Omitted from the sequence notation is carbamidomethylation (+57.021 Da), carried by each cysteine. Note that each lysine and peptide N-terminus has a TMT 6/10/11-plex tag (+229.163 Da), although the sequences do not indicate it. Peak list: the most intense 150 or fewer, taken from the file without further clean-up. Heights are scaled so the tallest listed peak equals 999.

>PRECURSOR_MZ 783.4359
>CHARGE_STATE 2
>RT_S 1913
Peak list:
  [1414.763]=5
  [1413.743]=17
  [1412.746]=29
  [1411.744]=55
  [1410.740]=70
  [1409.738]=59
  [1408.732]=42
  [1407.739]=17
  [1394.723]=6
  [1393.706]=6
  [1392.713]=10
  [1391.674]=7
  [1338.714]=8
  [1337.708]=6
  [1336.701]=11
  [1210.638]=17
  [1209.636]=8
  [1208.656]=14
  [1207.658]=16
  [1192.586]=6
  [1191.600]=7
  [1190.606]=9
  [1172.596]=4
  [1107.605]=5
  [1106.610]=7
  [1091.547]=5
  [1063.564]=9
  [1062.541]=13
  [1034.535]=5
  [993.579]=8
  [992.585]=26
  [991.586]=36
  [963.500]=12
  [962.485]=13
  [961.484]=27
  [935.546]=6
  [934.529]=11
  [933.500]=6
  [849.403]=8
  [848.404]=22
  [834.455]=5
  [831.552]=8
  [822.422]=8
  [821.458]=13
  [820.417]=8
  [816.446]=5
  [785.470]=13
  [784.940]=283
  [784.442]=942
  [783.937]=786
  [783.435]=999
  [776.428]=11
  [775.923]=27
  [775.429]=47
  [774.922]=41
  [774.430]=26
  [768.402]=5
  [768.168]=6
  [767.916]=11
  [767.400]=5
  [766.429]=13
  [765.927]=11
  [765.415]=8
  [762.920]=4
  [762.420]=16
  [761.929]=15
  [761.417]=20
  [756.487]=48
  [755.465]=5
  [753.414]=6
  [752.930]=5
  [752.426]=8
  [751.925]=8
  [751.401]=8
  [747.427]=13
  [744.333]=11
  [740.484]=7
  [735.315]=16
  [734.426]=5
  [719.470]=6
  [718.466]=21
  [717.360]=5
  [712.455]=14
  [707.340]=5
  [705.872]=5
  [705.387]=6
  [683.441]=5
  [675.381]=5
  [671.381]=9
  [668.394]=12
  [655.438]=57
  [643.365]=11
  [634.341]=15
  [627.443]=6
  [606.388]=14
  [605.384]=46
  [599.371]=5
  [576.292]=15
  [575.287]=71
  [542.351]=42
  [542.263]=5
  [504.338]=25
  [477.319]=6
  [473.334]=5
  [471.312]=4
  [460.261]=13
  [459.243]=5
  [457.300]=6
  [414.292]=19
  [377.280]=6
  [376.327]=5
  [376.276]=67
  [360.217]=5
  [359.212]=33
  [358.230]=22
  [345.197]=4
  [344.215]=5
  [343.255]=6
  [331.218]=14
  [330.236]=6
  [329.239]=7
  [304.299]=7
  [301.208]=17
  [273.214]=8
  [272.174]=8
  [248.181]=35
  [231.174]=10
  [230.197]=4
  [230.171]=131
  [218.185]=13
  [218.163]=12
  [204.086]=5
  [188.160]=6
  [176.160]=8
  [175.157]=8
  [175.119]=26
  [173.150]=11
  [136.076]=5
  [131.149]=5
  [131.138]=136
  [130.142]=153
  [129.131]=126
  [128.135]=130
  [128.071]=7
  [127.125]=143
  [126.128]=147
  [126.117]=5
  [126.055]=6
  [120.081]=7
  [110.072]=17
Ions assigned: 376.28 (y1+ +K), 504.34 (y2+ +Q), 605.38 (y3+ +T), 718.47 (y4+ +L), 831.55 (y5+ +L), 991.59 (y6+ +C), 1106.61 (y7+ +D), 1207.66 (y8+ +T), 359.21 (b1+ +E), 460.26 (b2+ +T), 575.29 (b3+ +D), 735.32 (b4+ +C), 848.40 (b5+ +L), 961.48 (b6+ +L), 1062.54 (b7+ +T), 1190.61 (b8+ +Q), 1172.60 (b8-H2O+), 331.22 (a1+), 1034.54 (a7+), 774.43 (prec-H2O++), 774.92 (prec-NH3++), 783.44 (prec++), 230.17 (intact tag), 126.12 (tag reporter), 126.13 (tag reporter), 127.13 (tag reporter), 128.14 (tag reporter), 129.13 (tag reporter), 130.14 (tag reporter), 131.14 (tag reporter), 131.15 (tag reporter), 231.17 (intact tag 13C), 360.22 (b1+ 13C), 377.28 (y1+ 13C), 576.29 (b3+ 13C), 606.39 (y3+ 13C), 719.47 (y4+ 13C), 775.43 (prec-NH3++ 13C), 775.92 (prec-NH3++ 13C2), 776.43 (prec-NH3++ 13C3), 783.94 (prec++ 13C), 784.44 (prec++ 13C2), 784.94 (prec++ 13C3), 849.40 (b5+ 13C), 962.49 (b6+ 13C), 992.59 (y6+ 13C), 993.58 (y6+ 13C2), 1107.61 (y7+ 13C), 1191.60 (b8+ 13C), 1208.66 (y8+ 13C)
Peptide candidates: {"ETDCLLTQK": "99%"}
Molecular formula: C61[13C]8H118N14[15N]2O22S; Precursor mass error: +2.3 ppm; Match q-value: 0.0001; Residues whose order the peaks leave open: none

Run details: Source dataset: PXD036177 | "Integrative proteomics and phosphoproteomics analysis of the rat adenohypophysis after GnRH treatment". Sample organism: Rattus norvegicus. Experimental condition: material: adenohypophysis; multiplexed conditions: negative control and GnRH (gonadorelin) treated. Digestion: trypsin. Fragmentation was carried out by HCD, with Q Exactive HF as the instrument.